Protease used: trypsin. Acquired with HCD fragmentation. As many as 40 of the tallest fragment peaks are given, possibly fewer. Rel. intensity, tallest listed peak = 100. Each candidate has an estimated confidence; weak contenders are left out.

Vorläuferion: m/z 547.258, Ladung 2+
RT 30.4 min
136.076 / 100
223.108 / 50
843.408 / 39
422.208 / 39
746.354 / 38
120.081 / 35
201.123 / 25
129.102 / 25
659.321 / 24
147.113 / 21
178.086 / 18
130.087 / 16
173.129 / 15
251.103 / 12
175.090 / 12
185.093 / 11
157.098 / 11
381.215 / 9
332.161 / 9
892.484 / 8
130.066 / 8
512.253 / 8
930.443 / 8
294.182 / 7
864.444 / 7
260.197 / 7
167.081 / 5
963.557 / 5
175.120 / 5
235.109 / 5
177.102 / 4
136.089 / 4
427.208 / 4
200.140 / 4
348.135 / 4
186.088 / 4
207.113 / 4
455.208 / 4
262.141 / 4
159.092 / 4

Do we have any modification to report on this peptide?
Modifications to report: none.

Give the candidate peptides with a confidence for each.
1) YSPSFMSFK, 0.99

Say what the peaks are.
mz,ion
136.076,immonium Y
223.108,a2
843.408,y7
422.208,y7++
746.354,y6
120.081,immonium F
129.102,y1-H2O
659.321,y5
147.113,y1
130.087,y1-NH3
251.103,b2
185.093,internal SP
157.098,internal SP-CO
381.215,y3
332.161,internal PSF
512.253,y4
930.443,y8
294.182,y2
167.081,internal SP-H2O
235.109,internal SF
207.113,internal SF-CO

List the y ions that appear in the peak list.
y1, y2, y3, y4, y5, y6, y7 and y8.

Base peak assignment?
m/z 136.076, ion immonium Y, the immonium ion of tyrosine.

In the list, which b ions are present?
b2.